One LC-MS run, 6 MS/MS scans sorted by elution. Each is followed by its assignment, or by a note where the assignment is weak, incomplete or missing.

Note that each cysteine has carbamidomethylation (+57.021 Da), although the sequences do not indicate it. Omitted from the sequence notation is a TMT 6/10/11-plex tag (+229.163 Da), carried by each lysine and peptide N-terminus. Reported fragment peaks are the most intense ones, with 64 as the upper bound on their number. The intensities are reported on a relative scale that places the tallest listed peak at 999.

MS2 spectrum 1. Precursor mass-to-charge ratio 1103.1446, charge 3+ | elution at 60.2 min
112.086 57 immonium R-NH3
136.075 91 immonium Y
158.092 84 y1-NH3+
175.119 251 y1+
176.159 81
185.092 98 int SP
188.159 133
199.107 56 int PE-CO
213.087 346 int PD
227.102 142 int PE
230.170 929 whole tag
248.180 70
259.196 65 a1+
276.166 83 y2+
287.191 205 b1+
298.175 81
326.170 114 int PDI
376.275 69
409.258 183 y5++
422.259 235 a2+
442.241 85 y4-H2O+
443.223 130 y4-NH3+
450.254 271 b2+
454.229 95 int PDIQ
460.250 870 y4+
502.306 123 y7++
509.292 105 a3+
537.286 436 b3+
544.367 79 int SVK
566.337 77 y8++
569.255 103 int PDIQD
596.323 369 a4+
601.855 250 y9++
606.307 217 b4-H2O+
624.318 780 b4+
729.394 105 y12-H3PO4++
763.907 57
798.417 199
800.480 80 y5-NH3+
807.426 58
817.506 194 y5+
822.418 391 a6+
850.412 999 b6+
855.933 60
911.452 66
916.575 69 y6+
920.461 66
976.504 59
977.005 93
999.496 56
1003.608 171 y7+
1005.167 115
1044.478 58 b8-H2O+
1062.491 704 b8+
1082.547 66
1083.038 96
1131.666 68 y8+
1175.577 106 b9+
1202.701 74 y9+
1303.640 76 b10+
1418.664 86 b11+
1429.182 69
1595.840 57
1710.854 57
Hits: {"GYSSPEPDIQDS[+79.9663]S[+79.9663]GS[+79.9663]EAQSVKPSTR": "very high, 98%"}
Elemental formula: C123[13C]8H212N33[15N]2O58P3; Theoretical neutral mass: 3306.4137 Da; Source protein: Oxysterol-binding protein-related protein 8 (OSBPL8, Q9BZF1); Neutral mass: 3306.412 Da

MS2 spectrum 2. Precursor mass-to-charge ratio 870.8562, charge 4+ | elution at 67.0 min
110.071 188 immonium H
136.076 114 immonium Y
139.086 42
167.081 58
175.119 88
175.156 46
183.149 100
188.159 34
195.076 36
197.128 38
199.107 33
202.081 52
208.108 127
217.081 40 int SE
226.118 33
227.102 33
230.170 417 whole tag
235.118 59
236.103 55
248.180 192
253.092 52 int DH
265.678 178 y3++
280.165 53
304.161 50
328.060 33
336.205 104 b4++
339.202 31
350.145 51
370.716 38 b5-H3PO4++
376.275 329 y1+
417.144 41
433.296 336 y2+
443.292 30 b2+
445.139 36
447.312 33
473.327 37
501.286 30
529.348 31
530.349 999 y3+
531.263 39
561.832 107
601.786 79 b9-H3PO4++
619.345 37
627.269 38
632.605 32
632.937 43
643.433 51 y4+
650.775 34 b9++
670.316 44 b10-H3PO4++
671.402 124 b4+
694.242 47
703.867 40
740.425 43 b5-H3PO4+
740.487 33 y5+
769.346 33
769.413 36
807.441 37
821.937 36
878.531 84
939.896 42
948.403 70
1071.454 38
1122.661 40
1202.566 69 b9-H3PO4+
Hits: {"GRLDS[+79.9663]SEMDHSENEDYTMS[+79.9663]S[+79.9663]PLPGK": "very low, 20%", "GRLDS[+79.9663]SEMDHS[+79.9663]ENEDYTMSS[+79.9663]PLPGK": "very low, 20%", "GRLDS[+79.9663]SEMDHSENEDYT[+79.9663]MSS[+79.9663]PLPGK": "very low, 10%", "GRLDS[+79.9663]SEMDHSENEDY[+79.9663]TMSS[+79.9663]PLPGK": "very low, 10%"}
Neutral mass: 3479.396 Da

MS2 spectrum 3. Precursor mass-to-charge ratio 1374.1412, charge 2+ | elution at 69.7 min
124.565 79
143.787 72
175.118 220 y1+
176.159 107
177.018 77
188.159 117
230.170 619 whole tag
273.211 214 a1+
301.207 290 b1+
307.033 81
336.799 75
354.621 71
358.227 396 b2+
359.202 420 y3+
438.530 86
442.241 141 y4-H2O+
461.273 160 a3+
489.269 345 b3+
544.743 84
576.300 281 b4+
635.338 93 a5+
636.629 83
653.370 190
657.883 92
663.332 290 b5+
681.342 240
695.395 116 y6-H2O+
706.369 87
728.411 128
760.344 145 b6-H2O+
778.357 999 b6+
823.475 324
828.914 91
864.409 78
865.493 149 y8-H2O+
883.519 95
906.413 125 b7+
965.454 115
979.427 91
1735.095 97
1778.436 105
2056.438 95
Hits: {"AGMSSN[+0.9840]QS[+79.9663]IS[+79.9663]SPVLDAVPRTPSR": "very low, 30%", "AGMSSNQSISS[+79.9663]PVLDAVPRT[+79.9663]PSR as its M+1 isotope": "very low, 25%", "AGMSSNQS[+79.9663]ISSPVLDAVPRT[+79.9663]PSR as its M+1 isotope": "very low, 20%", "AGMSSNQSIS[+79.9663]SPVLDAVPRT[+79.9663]PSR as its M+1 isotope": "very low, 10%"}
Source protein: Serine/arginine repetitive matrix protein 2 (SRRM2, Q9UQ35); Neutral mass: 2746.268 Da

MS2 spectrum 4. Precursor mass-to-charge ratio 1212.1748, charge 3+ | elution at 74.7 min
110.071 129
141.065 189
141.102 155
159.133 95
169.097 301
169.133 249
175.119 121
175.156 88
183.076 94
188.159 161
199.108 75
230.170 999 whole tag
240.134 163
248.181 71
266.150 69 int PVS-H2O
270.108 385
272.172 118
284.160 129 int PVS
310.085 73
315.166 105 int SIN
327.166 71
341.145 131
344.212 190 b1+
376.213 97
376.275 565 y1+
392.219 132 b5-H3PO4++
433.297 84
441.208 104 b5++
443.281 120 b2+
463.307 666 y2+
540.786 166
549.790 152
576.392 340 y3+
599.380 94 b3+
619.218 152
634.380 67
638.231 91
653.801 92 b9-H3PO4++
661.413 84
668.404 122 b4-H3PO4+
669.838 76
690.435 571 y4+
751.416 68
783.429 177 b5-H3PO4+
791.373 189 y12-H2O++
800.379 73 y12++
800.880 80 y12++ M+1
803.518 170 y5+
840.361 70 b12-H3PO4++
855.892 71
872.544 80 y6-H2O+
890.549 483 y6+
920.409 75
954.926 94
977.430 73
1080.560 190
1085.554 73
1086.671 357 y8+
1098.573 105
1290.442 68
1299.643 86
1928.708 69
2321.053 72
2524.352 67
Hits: {"NVRS[+79.9663]DIS[+79.9663]DQEEDEES[+79.9663]EGCPVSINLSK": "high, 95%"}
Elemental formula: C133[13C]8H233N36[15N]2O65P3S; Theoretical neutral mass: 3633.5238 Da; Source protein: Pericentriolar material 1 protein (PCM1, Q15154); Neutral mass: 3633.503 Da

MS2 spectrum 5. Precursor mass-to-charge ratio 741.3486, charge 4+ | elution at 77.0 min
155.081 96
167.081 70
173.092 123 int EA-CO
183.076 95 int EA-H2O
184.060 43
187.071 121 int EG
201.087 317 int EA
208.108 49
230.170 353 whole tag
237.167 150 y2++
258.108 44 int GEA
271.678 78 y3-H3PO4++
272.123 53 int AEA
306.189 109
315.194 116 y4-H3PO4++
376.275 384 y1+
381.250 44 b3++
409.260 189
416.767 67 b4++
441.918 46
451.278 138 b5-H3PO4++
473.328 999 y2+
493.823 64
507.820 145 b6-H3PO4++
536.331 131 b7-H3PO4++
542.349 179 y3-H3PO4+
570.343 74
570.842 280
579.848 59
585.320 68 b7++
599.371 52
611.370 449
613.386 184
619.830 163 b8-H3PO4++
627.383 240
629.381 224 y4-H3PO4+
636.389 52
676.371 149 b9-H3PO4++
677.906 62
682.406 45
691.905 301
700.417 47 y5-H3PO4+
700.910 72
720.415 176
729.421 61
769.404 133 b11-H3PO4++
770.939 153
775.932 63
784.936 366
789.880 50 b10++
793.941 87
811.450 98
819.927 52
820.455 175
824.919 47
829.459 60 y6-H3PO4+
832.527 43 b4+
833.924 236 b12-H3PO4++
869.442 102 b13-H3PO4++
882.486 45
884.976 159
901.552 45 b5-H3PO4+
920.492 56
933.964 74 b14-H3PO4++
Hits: {"SSKAS[+79.9663]LGS[+79.9663]LEGEAEAEASS[+79.9663]PK": "very high, 98%"}
Elemental formula: C107[13C]12H202N26[15N]3O51P3; Theoretical neutral mass: 2961.3631 Da; Source protein: Neuroblast differentiation-associated protein AHNAK (AHNAK, Q09666); Neutral mass: 2961.365 Da

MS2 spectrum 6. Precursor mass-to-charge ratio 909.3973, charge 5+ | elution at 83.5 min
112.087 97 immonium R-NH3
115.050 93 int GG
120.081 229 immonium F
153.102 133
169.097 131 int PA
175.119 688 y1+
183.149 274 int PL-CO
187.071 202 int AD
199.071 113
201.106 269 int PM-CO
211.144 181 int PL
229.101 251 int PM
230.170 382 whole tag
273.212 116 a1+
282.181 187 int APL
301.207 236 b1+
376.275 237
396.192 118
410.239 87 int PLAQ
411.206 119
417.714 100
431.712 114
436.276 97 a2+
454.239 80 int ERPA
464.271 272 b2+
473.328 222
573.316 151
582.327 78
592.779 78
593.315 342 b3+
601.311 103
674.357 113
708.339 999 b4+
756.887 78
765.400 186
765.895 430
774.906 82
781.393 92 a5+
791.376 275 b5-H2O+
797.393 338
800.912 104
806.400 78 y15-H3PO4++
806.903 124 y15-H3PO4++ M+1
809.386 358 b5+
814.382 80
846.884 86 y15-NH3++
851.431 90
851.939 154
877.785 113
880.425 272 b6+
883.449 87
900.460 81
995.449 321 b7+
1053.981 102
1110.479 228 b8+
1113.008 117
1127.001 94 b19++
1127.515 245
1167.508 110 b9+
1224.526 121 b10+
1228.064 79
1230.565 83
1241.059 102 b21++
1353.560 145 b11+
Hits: {"AYEDTADDGGELADERPAFPMVT[+79.9663]APLAQPERGSM[+15.9949]GS[+79.9663]LDR as its M+2 isotope": "very low, 35%", "AYEDTADDGGELADERPAFPMVT[+79.9663]APLAQPERGS[+79.9663]M[+15.9949]GSLDR as its M+2 isotope": "very low, 30%", "AYEDTADDGGELADERPAFPMVTAPLAQPERGS[+79.9663]M[+15.9949]GS[+79.9663]LDR as its M+2 isotope": "very low, 15%"}
Source protein: Splicing regulator ARVCF (ARVCF, O00192); Neutral mass: 4541.950 Da (M+2 peak)

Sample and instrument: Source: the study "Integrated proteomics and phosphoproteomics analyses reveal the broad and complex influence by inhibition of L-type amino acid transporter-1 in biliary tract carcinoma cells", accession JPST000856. Taxon: Homo sapiens. Conditions of this sample: strain: KKU-213; material: biliary tract cancer cells; extract: IMAC phosphopeptide enrichment. Proteins were digested with trypsin. Spectra were acquired on Q Exactive.